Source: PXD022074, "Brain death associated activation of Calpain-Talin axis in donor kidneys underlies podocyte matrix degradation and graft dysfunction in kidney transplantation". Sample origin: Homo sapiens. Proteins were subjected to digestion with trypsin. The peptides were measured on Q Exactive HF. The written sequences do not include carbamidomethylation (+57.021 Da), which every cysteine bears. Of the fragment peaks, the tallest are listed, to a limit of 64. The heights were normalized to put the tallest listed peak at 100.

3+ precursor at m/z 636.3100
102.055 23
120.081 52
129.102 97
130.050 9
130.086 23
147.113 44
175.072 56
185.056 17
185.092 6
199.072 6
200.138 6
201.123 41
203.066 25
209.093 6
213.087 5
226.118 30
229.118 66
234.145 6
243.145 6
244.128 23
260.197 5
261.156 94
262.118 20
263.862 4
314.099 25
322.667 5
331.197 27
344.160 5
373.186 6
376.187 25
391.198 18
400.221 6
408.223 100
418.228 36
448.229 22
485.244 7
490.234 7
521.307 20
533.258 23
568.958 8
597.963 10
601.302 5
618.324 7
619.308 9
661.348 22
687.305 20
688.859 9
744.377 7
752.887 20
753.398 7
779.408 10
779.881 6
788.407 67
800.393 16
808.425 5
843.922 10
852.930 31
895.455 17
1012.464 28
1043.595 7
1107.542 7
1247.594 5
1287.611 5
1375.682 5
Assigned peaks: 102.055 -> immonium E, 120.081 -> immonium F, 129.102 -> y_1-H2O, 130.086 -> y_1-NH3, 147.113 -> y_1, 175.072 -> a_2, 185.056 -> b_2-H2O, 185.092 -> internal SP, 203.066 -> b_2, 213.087 -> internal PD, 234.145 -> y_2, 244.128 -> internal KD, 314.099 -> b_3-H2O, 322.667 -> y_6-NH3^2, 331.197 -> y_3, 344.160 -> b_6^2, 391.198 -> internal FKD, 400.221 -> y_4-H2O, 418.228 -> y_4, 448.229 -> y_8^2, 485.244 -> internal EAQR, 533.258 -> y_5, 568.958 -> y_15^3, 597.963 -> y_16^3, 661.348 -> y_6, 687.305 -> b_6, 688.859 -> y_12^2, 744.377 -> y_13-NH3^2, 752.887 -> y_13^2, 779.408 -> y_14-H2O^2, 788.407 -> y_14^2, 800.393 -> b_7, 808.425 -> y_7, 843.922 -> y_15-H2O^2, 852.930 -> y_15^2, 895.455 -> y_8, 1012.464 -> b_9, 1107.542 -> y_10
Best hit: DSEAQRLPDSFKDSPSK - confident, 99%
PTMs: none
Monoisotopic mass: 1905.9068 Da
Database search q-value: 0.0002
Protein: Stomatin (STOM, P27105)
Observed mass: 1905.908 Da
Residues whose order the peaks leave open: P8-D9